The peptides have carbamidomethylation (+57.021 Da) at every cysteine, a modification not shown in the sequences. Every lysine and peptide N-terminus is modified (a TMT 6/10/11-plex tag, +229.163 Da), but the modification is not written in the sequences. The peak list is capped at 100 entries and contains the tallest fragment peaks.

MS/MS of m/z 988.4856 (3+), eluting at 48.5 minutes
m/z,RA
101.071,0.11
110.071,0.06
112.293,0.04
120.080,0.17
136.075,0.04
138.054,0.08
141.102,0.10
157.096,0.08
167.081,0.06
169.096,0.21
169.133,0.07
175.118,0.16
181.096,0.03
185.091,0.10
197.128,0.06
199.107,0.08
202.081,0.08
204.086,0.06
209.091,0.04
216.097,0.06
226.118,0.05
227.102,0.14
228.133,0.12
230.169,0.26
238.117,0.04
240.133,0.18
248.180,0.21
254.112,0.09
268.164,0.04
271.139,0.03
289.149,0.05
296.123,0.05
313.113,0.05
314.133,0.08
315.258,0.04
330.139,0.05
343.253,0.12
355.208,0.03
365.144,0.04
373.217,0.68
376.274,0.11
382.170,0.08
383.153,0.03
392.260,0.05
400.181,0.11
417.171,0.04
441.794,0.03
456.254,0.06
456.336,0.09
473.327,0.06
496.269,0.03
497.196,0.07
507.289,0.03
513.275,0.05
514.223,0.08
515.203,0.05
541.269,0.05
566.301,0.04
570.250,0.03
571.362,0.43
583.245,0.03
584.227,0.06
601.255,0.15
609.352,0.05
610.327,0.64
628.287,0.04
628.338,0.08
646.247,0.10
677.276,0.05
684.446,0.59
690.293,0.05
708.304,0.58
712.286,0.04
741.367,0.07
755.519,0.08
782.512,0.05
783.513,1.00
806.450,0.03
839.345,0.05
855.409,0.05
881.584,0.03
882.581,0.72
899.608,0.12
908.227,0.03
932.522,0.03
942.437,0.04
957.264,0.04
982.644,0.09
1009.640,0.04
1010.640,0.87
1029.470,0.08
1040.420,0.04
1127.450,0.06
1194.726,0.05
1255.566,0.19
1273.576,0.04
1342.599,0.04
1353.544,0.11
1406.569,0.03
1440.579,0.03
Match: LLDLVVQPSSQNSPESSNMPGT[Phospho]PTR
Reliability: 99%
Elemental formula: C119[13C]4H205N33[15N]O46PS
Monoisotopic mass: 2962.4310 Da
Precursor mass error: +1.3 ppm
Matched intensity: 76%
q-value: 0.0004
Protein match: AT hook-containing transcription factor 1 (ahctf1, A0A8N7T6T7)
Protein positions: 1118-1142
Residues the ladder does not order: P8-S9, S10-N12, P14-E15, S17-N18, P20-T22, P23-T24
Matched peaks:
101.07 → Q immonium
157.10 → int PS-CO
167.08 → int PS-H2O
175.12 → y1
181.10 → int PT-H2O
185.09 → int PS
199.11 → int PT
202.08 → int NS
209.09 → int PE-H2O
216.10 → int SQ
226.12 → int QP
227.10 → int PE
228.13 → int VQ
230.17 → cleaved tag
296.12 → int SPE-H2O
314.13 → int SPE
315.26 → a1
330.14 → int SQN
343.25 → b1
355.21 → y3-H2O
373.22 → y3
400.18 → int QPSS
417.17 → int SSQN
456.25 → y4-H3PO4
456.34 → b2
513.28 → y5-H3PO4
514.22 → int PSSQN
515.20 → int PESSN
571.36 → b3
601.26 → int PSSQNS
610.33 → y6-H3PO4
628.29 → y12-H3PO4++
646.25 → int PESSNM
677.28 → y12++
684.45 → b4
690.29 → y6-H2O
708.30 → y6
741.37 → y7-H3PO4
755.52 → a5
783.51 → b5
839.35 → y7
855.41 → y8-H3PO4
882.58 → b6
942.44 → y9-H3PO4
982.64 → a7
1010.64 → b7
1029.47 → y10-H3PO4
1040.42 → y9
1127.45 → y10
1194.73 → b9
1255.57 → y12-H3PO4
1342.60 → y13-H3PO4
1353.54 → y12
1440.58 → y13

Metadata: The sample was sourced from Danio rerio. Experimental condition: material: liver; extract: IMAC phosphopeptide enrichment; tmt mix: wild type and elovl6 knockout livers. Protein digestion was performed with trypsin. Acquired on Q Exactive Plus with HCD.